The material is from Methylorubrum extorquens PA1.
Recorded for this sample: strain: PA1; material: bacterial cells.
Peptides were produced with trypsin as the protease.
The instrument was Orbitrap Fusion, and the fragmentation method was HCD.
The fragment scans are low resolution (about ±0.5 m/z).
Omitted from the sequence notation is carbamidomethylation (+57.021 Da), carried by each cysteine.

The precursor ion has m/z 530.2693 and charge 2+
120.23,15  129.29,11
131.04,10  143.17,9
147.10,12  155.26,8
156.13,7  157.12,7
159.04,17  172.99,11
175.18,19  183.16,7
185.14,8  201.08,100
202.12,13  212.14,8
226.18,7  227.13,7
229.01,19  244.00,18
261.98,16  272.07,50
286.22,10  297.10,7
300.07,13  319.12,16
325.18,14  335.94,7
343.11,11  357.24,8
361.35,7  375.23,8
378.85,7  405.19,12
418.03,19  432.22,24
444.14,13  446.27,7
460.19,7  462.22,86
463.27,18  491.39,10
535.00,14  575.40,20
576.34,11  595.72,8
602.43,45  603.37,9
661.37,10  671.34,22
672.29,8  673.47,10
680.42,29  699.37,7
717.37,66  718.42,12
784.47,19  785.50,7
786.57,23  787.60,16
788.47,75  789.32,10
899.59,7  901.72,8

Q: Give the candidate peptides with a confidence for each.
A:
1. (+43.01)-DIADGLGLDK, 85%
2. other, 15%

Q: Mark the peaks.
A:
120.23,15[unassigned]  129.29,11[unassigned]
131.04,10[a1+]  143.17,9[unassigned]
147.10,12[y1+]  155.26,8[unassigned]
156.13,7[unassigned]  157.12,7[unassigned]
159.04,17[b1+]  172.99,11[unassigned]
175.18,19[unassigned]  183.16,7[unassigned]
185.14,8[unassigned]  201.08,100[unassigned]
202.12,13[unassigned]  212.14,8[unassigned]
226.18,7[unassigned]  227.13,7[unassigned]
229.01,19[unassigned]  244.00,18[unassigned]
261.98,16[unassigned]  272.07,50[b2+]
286.22,10[unassigned]  297.10,7[unassigned]
300.07,13[unassigned]  319.12,16[unassigned]
325.18,14[b3-H2O+]  335.94,7[unassigned]
343.11,11[b3+]  357.24,8[y3-H2O+]
361.35,7[unassigned]  375.23,8[y3+]
378.85,7[unassigned]  405.19,12[unassigned]
418.03,19[unassigned]  432.22,24[y4+]
444.14,13[unassigned]  446.27,7[unassigned]
460.19,7[unassigned]  462.22,86[unassigned]
463.27,18[unassigned]  491.39,10[unassigned]
535.00,14[unassigned]  575.40,20[unassigned]
576.34,11[unassigned]  595.72,8[unassigned]
602.43,45[y6+]  603.37,9[y6+ M+1]
661.37,10[unassigned]  671.34,22[unassigned]
672.29,8[unassigned]  673.47,10[unassigned]
680.42,29[unassigned]  699.37,7[y7-H2O+]
717.37,66[y7+]  718.42,12[y7+ M+1]
784.47,19[unassigned]  785.50,7[unassigned]
786.57,23[unassigned]  787.60,16[unassigned]
788.47,75[y8+]  789.32,10[y8+ M+1]
899.59,7[unassigned]  901.72,8[unassigned]

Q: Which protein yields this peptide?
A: Probable periplasmic serine endoprotease DegP-like (degP, A0A1P8QMN7), residues 310 to 319; it is shared, with other genes numbering 2.